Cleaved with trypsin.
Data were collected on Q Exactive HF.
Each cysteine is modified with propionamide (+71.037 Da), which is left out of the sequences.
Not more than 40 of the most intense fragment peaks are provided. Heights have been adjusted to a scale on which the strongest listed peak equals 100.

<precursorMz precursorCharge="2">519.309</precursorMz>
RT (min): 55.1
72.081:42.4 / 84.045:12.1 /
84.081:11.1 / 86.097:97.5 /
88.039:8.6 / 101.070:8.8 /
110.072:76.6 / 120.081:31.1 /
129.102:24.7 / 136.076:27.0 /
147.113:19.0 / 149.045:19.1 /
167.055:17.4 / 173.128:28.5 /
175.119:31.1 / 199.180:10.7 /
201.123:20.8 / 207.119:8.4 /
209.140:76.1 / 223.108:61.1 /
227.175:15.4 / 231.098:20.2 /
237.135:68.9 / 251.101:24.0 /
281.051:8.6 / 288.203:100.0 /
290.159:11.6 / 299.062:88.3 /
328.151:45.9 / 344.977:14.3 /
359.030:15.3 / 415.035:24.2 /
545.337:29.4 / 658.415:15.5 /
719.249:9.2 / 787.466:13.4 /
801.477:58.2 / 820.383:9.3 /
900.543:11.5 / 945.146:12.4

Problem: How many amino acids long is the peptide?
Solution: It contains 9 residues.

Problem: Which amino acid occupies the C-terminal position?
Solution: That is arginine (R).

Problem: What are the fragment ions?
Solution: imm(V) (72.081), imm(L/I) (86.097), imm(D) (88.039), imm(H) (110.072), y1 (175.119), int. LL-CO (199.180), a2 (209.140), int. LL (227.175), b2 (237.135), y2 (288.203), b3-H2O (290.159), y7 (801.477), y8 (900.543)

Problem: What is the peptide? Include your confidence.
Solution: HVATLLDIR
Confidence in the match: fairly confident

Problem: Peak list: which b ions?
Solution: b2.

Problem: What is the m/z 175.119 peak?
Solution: That's y1 at m/z 175.119, in other words the last residue (R), charge 1+.

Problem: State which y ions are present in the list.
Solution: y1, y2, y7 and y8.

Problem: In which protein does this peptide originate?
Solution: Exocyst complex component 3 like 2 (EXOC3L2, E1B7F2), residues 710 to 718.